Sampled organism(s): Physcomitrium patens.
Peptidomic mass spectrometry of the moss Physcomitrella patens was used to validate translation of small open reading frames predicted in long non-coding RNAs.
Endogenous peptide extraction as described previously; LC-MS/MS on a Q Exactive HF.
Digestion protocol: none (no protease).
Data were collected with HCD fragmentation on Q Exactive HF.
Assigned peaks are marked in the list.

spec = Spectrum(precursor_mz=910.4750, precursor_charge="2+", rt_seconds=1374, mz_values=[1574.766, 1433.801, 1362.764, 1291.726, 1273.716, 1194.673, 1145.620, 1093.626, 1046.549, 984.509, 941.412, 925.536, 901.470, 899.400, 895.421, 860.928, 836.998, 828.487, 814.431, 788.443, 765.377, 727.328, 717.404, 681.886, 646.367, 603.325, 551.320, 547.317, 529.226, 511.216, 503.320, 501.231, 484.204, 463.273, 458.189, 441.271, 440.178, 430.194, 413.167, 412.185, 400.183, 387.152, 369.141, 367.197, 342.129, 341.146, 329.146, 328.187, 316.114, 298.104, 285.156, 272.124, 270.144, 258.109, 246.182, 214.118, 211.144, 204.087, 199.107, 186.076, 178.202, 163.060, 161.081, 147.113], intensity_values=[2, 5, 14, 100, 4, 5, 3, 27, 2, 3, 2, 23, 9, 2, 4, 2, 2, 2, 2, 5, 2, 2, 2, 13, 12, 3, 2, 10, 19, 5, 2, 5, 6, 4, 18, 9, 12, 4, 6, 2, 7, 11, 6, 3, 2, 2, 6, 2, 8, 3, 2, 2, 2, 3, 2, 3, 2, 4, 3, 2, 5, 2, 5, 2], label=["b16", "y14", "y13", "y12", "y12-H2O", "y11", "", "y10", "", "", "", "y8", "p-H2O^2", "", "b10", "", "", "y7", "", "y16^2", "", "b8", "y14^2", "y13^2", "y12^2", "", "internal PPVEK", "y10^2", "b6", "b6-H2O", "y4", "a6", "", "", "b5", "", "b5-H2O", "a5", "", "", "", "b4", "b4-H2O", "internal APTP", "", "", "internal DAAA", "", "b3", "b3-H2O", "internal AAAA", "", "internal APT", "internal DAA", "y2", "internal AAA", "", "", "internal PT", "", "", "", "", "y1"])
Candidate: EDAAAAPTPAPPVEKEVK, 99%
Modifications: none
Calculated monoisotopic mass: 1818.9363 Da
Error: -0.5 ppm
Bond coverage: 12 of 17
Protein match: Uncharacterized protein (LOC112275967, A0A2K1IKE2)
Position in protein: 51-68
Species: Physcomitrium patens
Neutral mass: 1818.935 Da